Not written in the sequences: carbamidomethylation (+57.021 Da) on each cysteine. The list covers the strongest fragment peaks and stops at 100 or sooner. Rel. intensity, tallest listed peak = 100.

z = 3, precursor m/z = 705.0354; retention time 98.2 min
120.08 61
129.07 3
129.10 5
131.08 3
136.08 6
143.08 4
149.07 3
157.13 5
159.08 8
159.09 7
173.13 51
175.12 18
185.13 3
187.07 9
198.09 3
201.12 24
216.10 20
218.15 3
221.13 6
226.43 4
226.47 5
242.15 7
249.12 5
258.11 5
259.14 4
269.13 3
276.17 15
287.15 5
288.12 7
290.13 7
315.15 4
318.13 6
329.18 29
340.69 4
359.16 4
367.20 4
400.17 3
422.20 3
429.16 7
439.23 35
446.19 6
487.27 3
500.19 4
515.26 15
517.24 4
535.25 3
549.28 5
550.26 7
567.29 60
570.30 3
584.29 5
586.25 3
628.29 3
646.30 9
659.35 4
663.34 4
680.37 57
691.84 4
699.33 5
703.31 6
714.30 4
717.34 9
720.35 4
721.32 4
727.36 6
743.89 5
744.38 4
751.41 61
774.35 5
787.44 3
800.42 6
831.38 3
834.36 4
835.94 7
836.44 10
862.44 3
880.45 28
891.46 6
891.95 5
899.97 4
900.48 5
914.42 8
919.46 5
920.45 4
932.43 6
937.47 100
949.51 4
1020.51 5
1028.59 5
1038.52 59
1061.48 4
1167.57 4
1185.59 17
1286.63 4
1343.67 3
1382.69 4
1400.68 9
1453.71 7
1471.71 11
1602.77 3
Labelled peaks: 175.12 = y1 +R | 259.14 = y5 2+ | 659.35 = y7 +AA | 787.44 = y8 +K | 1028.59 = y11 +GAL | 743.89 = y15 2+ | 800.42 = y16 2+ +L | 835.94 = y17 2+ +A | 899.97 = y18 2+ +Q | 949.51 = y19 2+ +V | 216.10 = b2 +SQ | 570.30 = y6-H2O | 891.46 = y18-NH3 2+ | 198.09 = b2-H2O | 836.44 = y17 2+ isotope
Best match: SQVQALDDEVGALKAAAAEAR (90%)
PTMs: none; Precursor mass error: +1.5 ppm; Explained intensity: 10%; Bonds covered: 10 of 20

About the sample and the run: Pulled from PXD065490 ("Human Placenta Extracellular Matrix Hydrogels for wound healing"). Organism(s): Homo sapiens. Protease: trypsin. Recorded on Orbitrap Exploris 480.